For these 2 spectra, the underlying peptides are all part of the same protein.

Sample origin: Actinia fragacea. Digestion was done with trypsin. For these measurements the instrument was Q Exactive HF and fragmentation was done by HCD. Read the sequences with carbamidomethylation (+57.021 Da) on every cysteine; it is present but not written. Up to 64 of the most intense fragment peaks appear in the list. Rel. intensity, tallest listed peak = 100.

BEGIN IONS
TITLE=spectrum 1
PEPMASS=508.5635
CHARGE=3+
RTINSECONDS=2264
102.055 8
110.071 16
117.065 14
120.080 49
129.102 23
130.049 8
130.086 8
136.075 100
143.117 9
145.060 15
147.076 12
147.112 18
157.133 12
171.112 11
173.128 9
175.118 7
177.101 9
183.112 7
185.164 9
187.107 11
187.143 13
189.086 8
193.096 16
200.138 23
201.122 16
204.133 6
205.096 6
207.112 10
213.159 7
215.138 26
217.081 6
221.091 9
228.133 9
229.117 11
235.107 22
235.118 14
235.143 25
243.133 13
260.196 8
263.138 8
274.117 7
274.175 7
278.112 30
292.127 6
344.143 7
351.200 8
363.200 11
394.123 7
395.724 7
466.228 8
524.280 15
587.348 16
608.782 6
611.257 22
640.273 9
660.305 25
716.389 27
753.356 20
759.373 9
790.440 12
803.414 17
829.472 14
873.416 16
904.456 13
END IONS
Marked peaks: [(147.112, "y1 +K"), (204.133, "y2 +G"), (351.200, "y3 +F"), (466.228, "y4 +D"), (660.305, "y6 +GH"), (759.373, "y7 +V"), (873.416, "y8 +N"), (608.782, "y11++ +DDL"), (145.060, "b2 +SG"), (129.102, "y1-H2O"), (130.086, "y1-NH3"), (187.107, "y2-NH3"), (117.065, "a2"), (344.143, "DDL internal"), (394.123, "YDD internal"), (110.071, "imm. H"), (120.080, "imm. F"), (136.075, "imm. Y")]
Peptide candidates:
* SGYDDLNVGHDFGK	very strong, 99%

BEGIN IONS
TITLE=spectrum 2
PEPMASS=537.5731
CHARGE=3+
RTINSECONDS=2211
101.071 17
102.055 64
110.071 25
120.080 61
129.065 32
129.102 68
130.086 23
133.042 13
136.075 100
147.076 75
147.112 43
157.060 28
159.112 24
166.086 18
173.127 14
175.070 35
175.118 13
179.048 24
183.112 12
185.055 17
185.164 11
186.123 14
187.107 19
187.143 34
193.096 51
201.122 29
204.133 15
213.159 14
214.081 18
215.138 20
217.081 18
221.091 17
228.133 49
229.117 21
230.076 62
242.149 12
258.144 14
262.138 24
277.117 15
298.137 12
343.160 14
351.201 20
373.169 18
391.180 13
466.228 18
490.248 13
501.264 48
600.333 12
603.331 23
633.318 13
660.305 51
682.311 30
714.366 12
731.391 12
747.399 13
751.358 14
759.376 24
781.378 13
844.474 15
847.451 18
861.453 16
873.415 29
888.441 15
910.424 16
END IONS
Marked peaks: [(147.112, "y1 +K"), (204.133, "y2 +G"), (351.201, "y3 +F"), (466.228, "y4 +D"), (660.305, "y6 +GH"), (759.376, "y7 +V"), (873.415, "y8 +N"), (175.070, "b2 +SS"), (129.102, "y1-H2O"), (130.086, "y1-NH3"), (186.123, "y2-H2O"), (187.107, "y2-NH3"), (157.060, "b2-H2O"), (214.081, "b3-H2O"), (147.076, "a2"), (343.160, "DLN internal"), (110.071, "imm. H"), (120.080, "imm. F"), (136.075, "imm. Y")]
Peptide candidates:
* SSGYDDLNVGHDFGK	very strong, 99%

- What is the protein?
  Ubiquitin-associated protein 2-like isoform X1 (LOC116294621, A0A6P8HP15, Actinia tenebrosa).

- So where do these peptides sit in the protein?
  SSGYDDLNVGHDFGK (856-870), SGYDDLNVGHDFGK (857-870).

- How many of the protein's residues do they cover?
  In residues: 15 of 1006, or 1%.